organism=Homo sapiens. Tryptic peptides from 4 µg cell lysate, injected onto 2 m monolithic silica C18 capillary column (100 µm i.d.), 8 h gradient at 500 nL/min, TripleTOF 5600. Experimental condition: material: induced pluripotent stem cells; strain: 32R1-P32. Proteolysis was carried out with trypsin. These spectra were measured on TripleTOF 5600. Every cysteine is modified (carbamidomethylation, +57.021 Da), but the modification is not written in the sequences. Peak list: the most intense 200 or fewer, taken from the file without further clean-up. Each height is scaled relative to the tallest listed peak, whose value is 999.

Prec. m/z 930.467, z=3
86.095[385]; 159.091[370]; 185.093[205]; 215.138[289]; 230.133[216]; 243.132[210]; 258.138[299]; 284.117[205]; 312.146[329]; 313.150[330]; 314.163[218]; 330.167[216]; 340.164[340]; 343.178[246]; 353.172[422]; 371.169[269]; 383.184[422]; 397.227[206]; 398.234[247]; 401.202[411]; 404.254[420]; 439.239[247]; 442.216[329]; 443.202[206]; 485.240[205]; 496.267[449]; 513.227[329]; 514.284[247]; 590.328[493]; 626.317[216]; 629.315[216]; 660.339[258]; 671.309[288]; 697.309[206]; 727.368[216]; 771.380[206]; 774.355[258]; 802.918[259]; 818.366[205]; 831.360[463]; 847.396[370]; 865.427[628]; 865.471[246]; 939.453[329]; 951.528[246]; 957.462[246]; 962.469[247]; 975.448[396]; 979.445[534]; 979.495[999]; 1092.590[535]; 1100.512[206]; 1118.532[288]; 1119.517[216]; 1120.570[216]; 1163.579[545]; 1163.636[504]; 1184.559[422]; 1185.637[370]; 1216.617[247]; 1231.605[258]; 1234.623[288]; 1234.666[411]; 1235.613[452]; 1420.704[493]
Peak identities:
979.50 y_9
865.43 y_8
1163.58 y_11
1092.59 y_10
590.33 y_5
1420.70 y_13
496.27 b_5-H2O
383.18 b_4-H2O
404.25 y_4
401.20 b_4
975.45 b_10
86.10 imm L/I
159.09 imm W
215.14 a_2
1234.62 y_12
371.17 int PSW
802.92 y_15²⁺
514.28 b_5
962.47 y_9-NH3
1216.62 y_12-H2O
957.46 b_10-H2O
330.17 b_3
243.13 b_2
Candidates, best first:
  ELSAIGSDTTPLPSWAALNSSTWGSLK	0.99
Formula: C124H193N31O42
Calculated monoisotopic mass: 2788.3919 Da
Intensity explained: 43%
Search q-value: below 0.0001
Protein's organism: Homo sapiens